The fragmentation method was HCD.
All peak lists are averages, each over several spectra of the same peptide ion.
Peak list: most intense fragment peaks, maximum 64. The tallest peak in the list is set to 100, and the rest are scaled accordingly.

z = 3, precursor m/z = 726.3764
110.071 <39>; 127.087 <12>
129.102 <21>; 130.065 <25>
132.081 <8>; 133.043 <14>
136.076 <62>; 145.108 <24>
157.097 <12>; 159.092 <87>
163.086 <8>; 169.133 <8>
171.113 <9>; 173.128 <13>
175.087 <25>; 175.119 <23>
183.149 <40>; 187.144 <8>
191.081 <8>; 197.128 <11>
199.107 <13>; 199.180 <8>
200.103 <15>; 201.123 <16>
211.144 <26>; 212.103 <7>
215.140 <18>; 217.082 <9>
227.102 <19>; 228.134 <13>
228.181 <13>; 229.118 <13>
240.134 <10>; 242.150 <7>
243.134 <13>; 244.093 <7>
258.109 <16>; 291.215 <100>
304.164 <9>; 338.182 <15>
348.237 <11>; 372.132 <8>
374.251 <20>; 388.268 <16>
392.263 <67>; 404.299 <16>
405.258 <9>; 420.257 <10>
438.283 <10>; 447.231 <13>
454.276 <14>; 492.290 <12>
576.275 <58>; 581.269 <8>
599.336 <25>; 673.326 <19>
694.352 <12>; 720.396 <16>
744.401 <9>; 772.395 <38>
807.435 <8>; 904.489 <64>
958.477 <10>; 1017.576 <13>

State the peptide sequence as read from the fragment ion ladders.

Precursor record: m/z 726.3764 | charge 3+ | neutral mass 2176.107 Da.

The y ions, taken from the C-terminus, build up from water plus a proton (19.018):
y1 175.119: +156.101 = R
y2 338.182: +163.063 = Y
y4 581.269: +243.087 = perhaps D + Q, or E + N, or G + W (order unknown)
y5 694.352: +113.083 = L/I
y6 807.435: +113.083 = L/I
y7 904.489: +97.054 = P
y8 1017.576: +113.087 = L/I
Last y -> MH+ (whole peptide): 1159.54 = an unresolved gap

With a proton (1.007) as the starting point, the b ladder from the N-terminus reads:
b 447.231: +446.224 = an unresolved gap
b 576.275: +129.044 = E
b 673.326: +97.051 = P
b 772.395: +99.069 = V
b 958.477: +186.082 = W

b 958.477 plus y 1017.576 differs from the neutral mass plus two protons by 202.07 = perhaps A + M, or C + V, or D + S (order unknown)

What the steps support is <446.224>EPVW<202.07>LPLL<243.087>YR; they leave the rest open. Mass does not tell L from I, so L stands for either.

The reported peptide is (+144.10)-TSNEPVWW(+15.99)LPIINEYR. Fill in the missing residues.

The gap of 446.224 is (+144.10)-TSN, calculated 446.225.
The gap of 202.07 is W(+15.99), calculated 202.074.
The gap of 243.087 is NE, calculated 243.086.
Total: 2176.107 Da calculated, 2176.107 Da from the precursor.

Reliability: probable, 90%
Competing matches: (+144.10)-TSNEPVW(+15.99)WLPIINEYR (unlikely, 5%)
What each peak is (best match): 136.076: Y immonium, 145.108: whole tag, 159.092: W immonium, 175.119: y1, 338.182: y2, 447.231: b3, 576.275: b4, 581.269: y4, 673.326: b5, 694.352: y5, 744.401: a6, 772.395: b6, 807.435: y6, 904.489: y7, 958.477: b7, 1017.576: y8